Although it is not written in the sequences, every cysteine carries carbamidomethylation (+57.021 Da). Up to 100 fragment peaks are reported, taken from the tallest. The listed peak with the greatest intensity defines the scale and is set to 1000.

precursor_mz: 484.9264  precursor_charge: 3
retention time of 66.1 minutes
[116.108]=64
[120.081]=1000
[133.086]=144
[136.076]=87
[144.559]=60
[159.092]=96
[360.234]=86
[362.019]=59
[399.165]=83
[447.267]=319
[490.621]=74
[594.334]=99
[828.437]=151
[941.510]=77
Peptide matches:
  LPDWLSFFSGKR 90%
Mods: none; Precursor error: +0.8 ppm; Explained intensity: 80%
Peaks accounted for: 120.081 (immonium F), 159.092 (immonium W), 360.234 (y3), 399.165 (int PDW), 447.267 (y4), 594.334 (y5), 828.437 (y7), 941.510 (y8)

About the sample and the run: The study examines diurnal variation of the mouse fecal metaproteome. Feces were collected at several time points of the day (T1–T3) on several days (D1–D3), apparently from several mice, and analysed by shotgun proteomics. Conditions of this sample: organism: Mus musculus; material: feces. Proteolytic enzyme: trypsin. Which instrument? Q Exactive.